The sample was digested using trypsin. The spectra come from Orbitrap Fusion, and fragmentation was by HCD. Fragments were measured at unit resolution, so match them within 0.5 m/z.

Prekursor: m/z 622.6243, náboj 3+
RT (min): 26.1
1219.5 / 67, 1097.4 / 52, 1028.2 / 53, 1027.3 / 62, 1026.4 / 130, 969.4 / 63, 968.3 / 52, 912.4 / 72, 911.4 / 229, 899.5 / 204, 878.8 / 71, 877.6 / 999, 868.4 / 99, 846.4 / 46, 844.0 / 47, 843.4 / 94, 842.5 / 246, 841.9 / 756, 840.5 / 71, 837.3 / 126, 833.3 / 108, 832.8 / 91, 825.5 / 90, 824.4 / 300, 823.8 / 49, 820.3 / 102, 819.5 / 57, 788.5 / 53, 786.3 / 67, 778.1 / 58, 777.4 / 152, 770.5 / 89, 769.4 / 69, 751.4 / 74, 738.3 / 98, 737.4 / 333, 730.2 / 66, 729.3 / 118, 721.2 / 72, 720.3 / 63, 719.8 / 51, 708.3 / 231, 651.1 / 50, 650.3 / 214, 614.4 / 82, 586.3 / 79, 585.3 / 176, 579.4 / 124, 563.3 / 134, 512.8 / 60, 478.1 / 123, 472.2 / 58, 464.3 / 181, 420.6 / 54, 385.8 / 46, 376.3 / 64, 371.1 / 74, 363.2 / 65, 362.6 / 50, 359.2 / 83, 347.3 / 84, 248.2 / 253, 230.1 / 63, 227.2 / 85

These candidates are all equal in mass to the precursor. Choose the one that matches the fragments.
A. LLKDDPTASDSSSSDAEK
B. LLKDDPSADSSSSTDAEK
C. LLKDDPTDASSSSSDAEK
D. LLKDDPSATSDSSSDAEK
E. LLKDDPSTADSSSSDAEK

(B)

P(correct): 99%
Ions assigned:
- 737.4: y7
- 824.4: y8
- 911.4: y9
- 650.3: y6
- 585.3: b5 or y17^3
- 563.3: y5
- 1026.4: y10
- 478.1: b9^2
- 820.3: y16^2
- 868.4: y17-17^2 or y17-18^2
- 738.3: y7 13C
- 825.5: y8 13C
- 227.2: b2
- 347.3: y3
- 912.4: y9 13C
- 840.5: b8
- 769.4: b7
- 720.3: y7-17
- 1027.3: y10 13C
- 512.8: b10-18^2
- 1097.4: y11